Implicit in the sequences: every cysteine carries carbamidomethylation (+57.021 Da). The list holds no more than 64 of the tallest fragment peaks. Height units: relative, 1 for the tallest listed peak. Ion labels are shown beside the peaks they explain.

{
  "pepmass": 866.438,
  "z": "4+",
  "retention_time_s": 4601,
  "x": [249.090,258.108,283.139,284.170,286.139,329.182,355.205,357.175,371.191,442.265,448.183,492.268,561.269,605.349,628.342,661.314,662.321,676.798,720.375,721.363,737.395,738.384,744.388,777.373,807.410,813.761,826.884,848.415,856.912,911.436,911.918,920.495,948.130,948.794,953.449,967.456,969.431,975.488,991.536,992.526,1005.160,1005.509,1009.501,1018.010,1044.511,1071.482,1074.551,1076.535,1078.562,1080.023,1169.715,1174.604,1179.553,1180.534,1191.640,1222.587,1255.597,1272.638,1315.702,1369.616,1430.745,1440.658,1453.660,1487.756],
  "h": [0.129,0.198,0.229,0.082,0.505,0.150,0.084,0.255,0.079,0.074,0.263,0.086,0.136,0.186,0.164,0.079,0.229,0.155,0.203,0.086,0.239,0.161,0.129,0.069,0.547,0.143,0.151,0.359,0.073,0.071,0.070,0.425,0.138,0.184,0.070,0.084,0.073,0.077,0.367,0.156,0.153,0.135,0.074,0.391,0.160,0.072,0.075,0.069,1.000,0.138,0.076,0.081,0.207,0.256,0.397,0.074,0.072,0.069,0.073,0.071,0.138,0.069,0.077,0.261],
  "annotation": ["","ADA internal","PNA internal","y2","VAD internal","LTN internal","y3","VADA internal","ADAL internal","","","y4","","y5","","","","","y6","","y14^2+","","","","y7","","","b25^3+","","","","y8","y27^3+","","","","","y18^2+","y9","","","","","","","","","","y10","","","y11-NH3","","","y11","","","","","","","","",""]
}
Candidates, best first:
  HGKKVADALTNAVAHVDDM(ox)PNALSALSDLHAHK | 0.90
Mods: oxidation on M19; Matched intensity: 51%; Bond coverage: 13 of 32; Taxon: Homo sapiens; Precursor neutral mass: 3461.723 Da

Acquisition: Sample species: Homo sapiens. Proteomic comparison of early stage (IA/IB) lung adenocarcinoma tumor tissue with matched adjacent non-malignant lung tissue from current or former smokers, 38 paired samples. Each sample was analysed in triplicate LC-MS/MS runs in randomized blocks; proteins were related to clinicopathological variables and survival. Dissociation method: HCD.